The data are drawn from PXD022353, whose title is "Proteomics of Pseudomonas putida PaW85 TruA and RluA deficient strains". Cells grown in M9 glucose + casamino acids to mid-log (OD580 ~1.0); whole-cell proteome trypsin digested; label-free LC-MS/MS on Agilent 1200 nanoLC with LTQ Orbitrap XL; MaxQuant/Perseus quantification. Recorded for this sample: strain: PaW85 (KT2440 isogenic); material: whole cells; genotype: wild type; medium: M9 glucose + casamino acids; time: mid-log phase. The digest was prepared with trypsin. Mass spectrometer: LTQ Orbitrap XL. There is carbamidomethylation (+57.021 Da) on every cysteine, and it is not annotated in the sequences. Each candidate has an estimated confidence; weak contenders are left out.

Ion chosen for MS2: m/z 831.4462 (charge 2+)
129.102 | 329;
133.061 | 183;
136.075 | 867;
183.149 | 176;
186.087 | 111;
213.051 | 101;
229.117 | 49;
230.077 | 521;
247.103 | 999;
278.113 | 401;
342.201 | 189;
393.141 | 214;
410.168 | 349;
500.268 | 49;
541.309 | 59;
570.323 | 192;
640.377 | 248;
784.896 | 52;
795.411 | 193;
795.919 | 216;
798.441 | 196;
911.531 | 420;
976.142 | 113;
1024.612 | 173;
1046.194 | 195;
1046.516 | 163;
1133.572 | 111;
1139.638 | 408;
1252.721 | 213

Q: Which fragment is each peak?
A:
| m/z | ion |
|---|---|
| 133.061 | y_1 +N |
| 247.103 | y_2 +N |
| 410.168 | y_3 +Y |
| 541.309 | b_5 |
| 640.377 | b_6 +V |
| 798.441 | b_8 +SA |
| 911.531 | b_9 +I |
| 1024.612 | b_10 +I |
| 1139.638 | b_11 +D |
| 570.323 | b_11++ |
| 1252.721 | b_12 +L |
| 230.077 | y_2-NH3 |
| 393.141 | y_3-NH3 |
| 229.117 | int ID |
| 278.113 | int YN |
| 342.201 | int IID |
| 136.075 | Y immonium |

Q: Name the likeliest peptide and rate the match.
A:
#1 VKNQAVSAIIDLYNN | 0.99

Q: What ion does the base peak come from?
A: m/z: 247.103 | Ion: y_2 | Description: the last 2 residues (NN), charge 1+

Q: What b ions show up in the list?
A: b5, b6, b8, b9, b10, b11 and b12.

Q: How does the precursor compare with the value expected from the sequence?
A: Error in ppm: -0.4 (calculated m/z 831.4465).